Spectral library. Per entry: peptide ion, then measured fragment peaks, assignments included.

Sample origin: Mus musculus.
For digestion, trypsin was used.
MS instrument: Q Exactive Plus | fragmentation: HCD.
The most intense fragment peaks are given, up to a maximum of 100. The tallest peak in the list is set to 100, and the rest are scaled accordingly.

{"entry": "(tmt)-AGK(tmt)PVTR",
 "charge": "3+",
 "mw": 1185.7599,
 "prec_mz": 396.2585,
 "moz": [100.051,109.065,110.071,112.087,113.060,113.071,115.086,116.070,120.047,120.080,136.075,138.058,144.076,156.076,156.122,157.107,158.092,168.076,169.133,173.149,175.118,175.155,176.159,186.152,188.159,197.128,215.112,216.133,229.166,230.169,241.128,247.044,248.179,259.138,273.211,276.165,279.108,301.205,313.242,344.248,357.744,358.228,358.245,363.746,375.254,381.580,390.254,390.589,406.278,406.771,415.284,415.776,442.308,443.786,455.258,455.805,456.305,472.286,479.303,484.815,484.838,485.334,486.318,492.832,493.810,494.312,494.813,497.822,506.306,506.827,507.813,514.821,515.322,529.364,530.323,530.825,531.326,531.366,532.373,537.840,544.338,544.834,557.358,558.358,559.360,560.368,579.234,579.275,729.433,729.492,756.485,800.476,829.544,853.487,859.502,870.511,872.509,874.509,876.530,878.524],
 "rel": [2.6,1.8,9.8,8.6,1.7,2.5,8.9,13.5,4.9,2.8,5.2,6.9,6.8,2.0,4.4,2.5,26.0,1.8,15.0,5.9,100.0,2.2,2.7,2.8,7.5,7.6,2.0,2.2,1.8,63.7,2.7,1.9,6.5,14.0,5.8,5.9,1.9,10.0,1.7,23.7,5.5,4.6,96.2,1.8,5.2,9.2,5.8,7.5,2.1,6.5,7.5,4.6,47.3,18.7,10.8,4.9,51.2,20.7,27.8,1.9,3.6,1.9,5.4,11.5,1.7,2.1,5.9,6.9,10.8,16.5,16.0,50.1,85.9,2.2,1.8,2.4,2.4,2.1,4.3,1.7,2.1,4.6,5.2,5.2,7.2,7.5,2.0,2.6,1.9,2.4,4.9,3.9,1.8,2.4,5.4,10.4,16.3,12.2,21.8,11.1],
 "annotation": ["","","","imm R-NH3","","","","","","","","","","","","y1-H2O","y1-NH3","","","","y1","","","","","","","","","tag ion","","","","y2-NH3","a1","y2","","b1","","","","b2","b3++","","","","p-H2O+++","p-H2O+++ isotope","","b4++","","","","y6++","y4-NH3","","b5++","y4","","","","","","","","","","b6-H2O++","","b6++","","","","","","","","","","","","","","","","","","","","","","","y5","","","","","","",""]}
Reliability: 99%

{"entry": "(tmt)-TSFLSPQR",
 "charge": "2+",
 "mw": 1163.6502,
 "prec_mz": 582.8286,
 "moz": [101.071,102.055,109.076,110.071,112.087,113.071,115.086,116.070,120.080,136.075,141.101,148.060,157.096,158.092,159.076,169.132,173.092,173.149,175.118,176.159,185.091,186.123,186.152,188.159,193.082,197.078,198.123,207.112,209.077,225.134,226.117,230.169,235.107,237.159,243.110,243.144,244.128,248.179,251.112,261.175,268.139,269.123,286.149,287.190,303.221,323.144,323.168,331.216,340.196,348.190,366.175,374.216,376.273,383.201,390.253,400.228,402.898,408.741,418.247,420.241,421.907,422.239,448.237,449.756,454.213,457.254,470.233,477.802,487.260,503.335,531.333,535.315,537.320,547.307,560.817,561.318,565.278,565.315,566.264,567.825,573.823,580.341,600.343,632.355,650.404,678.399,735.420,737.434,747.417,765.429,834.441,879.505,935.490,977.513,989.508,990.521,992.506,1006.525,1007.524,1009.534],
 "rel": [2.0,2.5,2.7,16.5,8.7,2.8,15.1,7.9,33.8,10.6,12.9,5.4,4.5,15.4,2.2,2.0,1.9,6.7,100.0,12.9,6.0,2.7,6.6,14.3,3.0,2.3,11.9,2.8,2.0,2.2,40.9,73.1,6.3,2.8,2.0,13.1,2.0,30.6,2.0,5.9,5.9,8.3,11.5,7.3,16.3,6.2,2.1,25.1,8.2,2.6,20.3,2.9,2.7,61.4,7.7,19.0,2.5,4.9,36.9,2.1,2.1,2.8,6.7,2.1,2.0,1.9,12.4,5.0,12.6,2.3,10.0,5.8,14.9,6.1,8.2,8.7,3.1,58.6,1.9,6.8,12.9,7.0,7.6,2.0,10.4,55.6,4.6,10.7,27.9,64.2,25.1,2.0,15.7,1.9,5.6,8.2,5.4,28.3,72.3,51.9],
 "annotation": ["imm Q","","","","imm R-NH3","","","","imm F","","","","SP-CO internal","y1-NH3","","","","","y1","","SP internal","","","","","","PQ-CO internal","SF-CO internal","","","PQ internal","tag ion","SF internal","","","","","","","","","","y2-NH3","","a1","","","b1","","SFL internal","","","","y3-NH3","a2","y3","","","b2","","","","","","","","y4-NH3","","y4","","","","a3","b3-H2O","","","","b3","","","p-H2O++","","y5","","a4","b4","","a5","y6","b5","y7","","","","","","","","",""]}
Reliability: 99%

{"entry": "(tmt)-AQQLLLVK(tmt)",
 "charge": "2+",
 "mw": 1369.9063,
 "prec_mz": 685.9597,
 "moz": [101.071,110.072,120.081,136.076,157.133,158.136,159.133,171.549,173.149,175.119,175.156,176.159,186.153,188.160,227.175,229.166,230.170,239.113,240.097,242.150,248.180,257.124,273.212,301.207,313.244,315.259,318.234,328.161,335.708,344.213,353.182,355.233,370.209,376.275,401.271,429.265,446.292,466.266,475.344,483.293,526.854,529.328,557.324,578.371,588.428,642.412,653.384,670.408,676.955,677.447,701.511,755.498,782.499,783.491,814.596,868.579,879.549,896.575,925.628,942.654,995.642,1013.652,1053.688,1070.714,1141.749,1195.765,1196.761,1199.773,1212.786,1213.788,1215.794],
 "rel": [3.4,6.1,3.1,2.6,1.7,2.1,1.6,1.9,4.3,3.7,3.7,5.1,5.2,7.9,3.9,2.3,100.0,1.0,4.1,2.5,11.1,4.7,20.6,38.9,2.0,1.6,3.7,1.8,1.9,1.8,6.8,4.3,4.9,60.8,9.1,34.3,6.8,3.5,36.0,1.7,1.1,15.3,46.7,2.1,33.0,12.6,2.3,45.3,2.5,10.8,22.9,4.5,1.0,49.4,12.5,3.2,2.5,32.2,2.3,6.4,14.7,2.2,2.2,7.0,6.2,1.7,2.4,1.6,7.9,19.9,18.0],
 "annotation": ["imm Q","","","","","","","","","","","","","","LL internal","","tag ion","","","QL internal","","QQ internal","a1","b1","","","","","","","","QLL internal","QQL internal","y1","a2","b2","","","y2","QQLL internal","","a3","b3","","y3","a4","b4-NH3","b4","p-H2O++","p-NH3++","y4","a5","","b5","y5","a6","b6-NH3","b6","y6-NH3","y6","b7","","y7-NH3","y7","","","","","","",""]}
Reliability: 99%

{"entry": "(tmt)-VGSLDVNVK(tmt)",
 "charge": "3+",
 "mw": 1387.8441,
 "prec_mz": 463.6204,
 "moz": [102.055,110.071,112.087,116.071,120.081,136.075,141.102,152.070,158.092,159.091,169.097,171.112,173.149,175.118,175.156,176.159,186.123,186.152,187.107,188.159,197.091,201.123,214.118,215.102,229.117,229.166,230.169,236.656,237.167,248.180,269.124,270.688,278.170,287.134,301.206,301.242,313.242,315.258,320.540,329.237,331.253,343.253,352.252,359.247,365.271,375.271,376.274,377.240,386.258,400.274,400.764,401.264,424.736,436.272,444.300,445.296,455.280,457.333,472.288,473.291,473.326,475.342,480.306,485.327,494.303,517.269,523.342,529.839,543.332,543.837,558.380,568.363,572.358,580.832,586.374,589.309,589.384,600.352,603.401,608.359,609.341,616.350,616.850,618.356,629.417,630.412,644.398,671.426,688.453,700.397,701.400,772.473,786.453,800.469,886.516,914.510,1073.561,1075.564,1077.571,1079.587],
 "rel": [2.0,7.6,2.0,2.4,7.1,3.4,3.1,2.6,3.1,5.9,5.1,1.3,3.7,19.8,2.1,3.1,9.4,2.7,8.9,3.8,1.9,1.3,5.7,1.3,3.3,2.0,63.9,4.5,2.0,10.5,1.4,1.2,1.8,1.5,1.9,9.5,1.8,1.2,1.5,12.9,2.8,1.6,2.2,2.2,2.6,3.1,100.0,1.9,10.1,1.4,2.1,21.6,4.2,1.3,1.2,7.5,8.3,1.3,1.2,36.1,5.7,26.7,1.5,2.8,7.2,1.8,1.2,2.4,2.6,3.4,7.1,2.4,20.7,1.5,15.4,9.9,21.5,4.6,1.6,2.9,1.2,4.7,7.4,6.8,3.6,1.2,1.8,3.8,1.3,2.4,87.8,2.0,1.7,6.8,1.2,6.8,1.2,1.2,1.3,1.3],
 "annotation": ["","","","","","","","","","","","","","","","","VN-CO internal","","DV-CO internal","","","SL internal","VN internal","DV internal","LD internal","","tag ion","","","","","","","","","a1","","","","b1","","","","y1-NH3","","","y1","","b2","","","","","","","a3","b3-H2O","y2-H2O","","b3","","y2","","","","","","","","","a4","b4-H2O","y3-NH3","","b4","","y3","","","","","","","","","","","y4-NH3","y4","","b5","a6","y5-NH3","b6","a7","b7","","","",""]}
Reliability: 99%

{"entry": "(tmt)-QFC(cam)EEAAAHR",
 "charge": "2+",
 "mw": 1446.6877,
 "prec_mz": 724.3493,
 "moz": [102.055,110.071,112.087,115.087,116.071,120.081,138.066,155.092,156.077,157.108,158.092,158.136,165.102,173.149,175.118,175.156,176.159,180.088,181.108,188.159,192.076,209.103,227.114,230.169,234.135,247.196,248.180,252.145,259.092,272.171,277.139,278.124,280.140,288.145,290.080,294.167,295.151,308.105,312.177,323.182,330.129,330.233,352.251,358.228,366.188,383.214,419.122,437.149,437.225,454.251,462.210,465.257,477.300,497.726,505.296,508.262,525.288,533.246,566.192,574.317,577.328,637.331,646.298,654.330,665.327,676.349,678.842,691.381,692.380,694.334,694.832,715.342,715.837,766.373,783.369,794.368,895.415,923.409,943.401,966.449,977.423,994.447,1037.487,1048.468,1065.485,1090.469,1116.451,1136.520,1200.525,1201.505,1202.508,1218.528,1230.527,1246.575,1255.530,1272.543,1273.556,1275.544,1289.565,1290.566],
 "rel": [3.0,57.9,4.0,4.5,5.1,1.5,1.5,7.5,3.3,5.0,13.3,1.6,1.4,3.8,100.0,4.6,8.1,1.8,4.5,11.0,1.9,9.9,1.3,72.5,1.8,9.6,1.3,16.9,1.6,6.0,5.9,5.5,1.9,3.0,3.3,1.4,17.8,1.3,9.4,4.2,1.4,28.4,3.7,52.0,9.3,4.2,3.8,1.8,5.2,5.0,4.2,1.6,5.6,1.7,12.4,3.1,22.3,1.7,1.7,1.9,1.4,4.8,1.4,12.1,8.3,3.0,3.2,3.7,5.4,7.1,8.0,4.8,19.4,6.0,6.2,14.8,5.5,21.7,11.9,3.8,1.6,24.5,1.6,1.3,24.6,20.5,1.8,17.0,3.2,1.5,1.6,6.2,1.3,1.7,1.3,4.9,9.7,3.9,9.3,49.7],
 "annotation": ["imm E","imm H","imm R-NH3","","","imm F","","","","y1-H2O","y1-NH3","","","","y1","","","","AH-CO internal","","","AH internal","","tag ion","","","","","EE internal","","","","AAH internal","","C(cam)E internal","y2-H2O","y2-NH3","FC(cam) internal","y2","","EEA internal","a1","","b1","y3-NH3","y3","C(cam)EE internal","FC(cam)E internal","y4-NH3","y4","","","a2","","b2","y5-NH3","y5","","FC(cam)EE internal","","","a3","","y6","b3","","","","","","","p-H2O++","p-NH3++","a4","y7","b4","a5","b5","y8","a6","b6-NH3","b6","a7","","b7","y9","","b8","","","","","","","","","","","",""]}
Reliability: 99%